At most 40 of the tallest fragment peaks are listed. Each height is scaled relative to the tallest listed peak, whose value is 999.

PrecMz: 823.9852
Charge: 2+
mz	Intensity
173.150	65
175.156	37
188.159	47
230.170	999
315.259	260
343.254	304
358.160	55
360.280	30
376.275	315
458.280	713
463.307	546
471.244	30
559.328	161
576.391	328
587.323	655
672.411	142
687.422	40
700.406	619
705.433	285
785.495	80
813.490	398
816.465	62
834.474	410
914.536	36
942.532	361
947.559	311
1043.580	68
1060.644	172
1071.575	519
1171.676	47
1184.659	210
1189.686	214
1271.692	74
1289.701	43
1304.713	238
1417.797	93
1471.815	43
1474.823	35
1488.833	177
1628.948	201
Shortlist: {"(+229.16)-IDELIEEISK(+229.16)": 0.99}
Modified residues: a TMT 6/10/11-plex tag on the N-terminus and a TMT 6/10/11-plex tag on K10 | Elemental formula: C68[13C]8H129N13[15N]2O24 | Mass error: +0.9 ppm | Matched intensity: 92% | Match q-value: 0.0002 | Species: Staphylococcus aureus | Neutral mass: 1645.956 Da | Residues whose order the peaks leave open: none
Peaks accounted for: [(230.170, "cleaved tag"), (458.280, "b2"), (587.323, "b3"), (700.406, "b4"), (463.307, "y2"), (1071.575, "b7"), (834.474, "y5"), (813.490, "b5"), (942.532, "b6"), (576.391, "y3"), (376.275, "y1"), (947.559, "y6"), (343.254, "b1"), (705.433, "y4"), (315.259, "a1"), (1304.713, "y9"), (1189.686, "y8"), (1184.659, "b8"), (1060.644, "y7"), (559.328, "a3"), (672.411, "a4"), (785.495, "a5"), (1271.692, "b9"), (1043.580, "a7"), (816.465, "y5-H2O"), (358.160, "int. DEL"), (1171.676, "y8-H2O"), (687.422, "y4-H2O"), (914.536, "a6"), (471.244, "int. DELI")]

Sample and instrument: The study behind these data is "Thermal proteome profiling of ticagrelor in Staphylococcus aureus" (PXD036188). The sample comes from Staphylococcus aureus. Two-dimensional thermal proteome profiling (temperature and ticagrelor concentration) was used to find proteins whose stability or abundance changes when Staphylococcus aureus lysate or live cells are exposed to the antiplatelet drug ticagrelor. This was part of a study of drug combinations in Gram-positive bacteria, where ticagrelor synergised with cationic antibiotics. Experimental condition: tmt mix: ticagrelor doses and temperatures (2D thermal proteome profiling). Enzyme used for proteolysis: trypsin. The mass spectrometer used for acquisition was Q Exactive.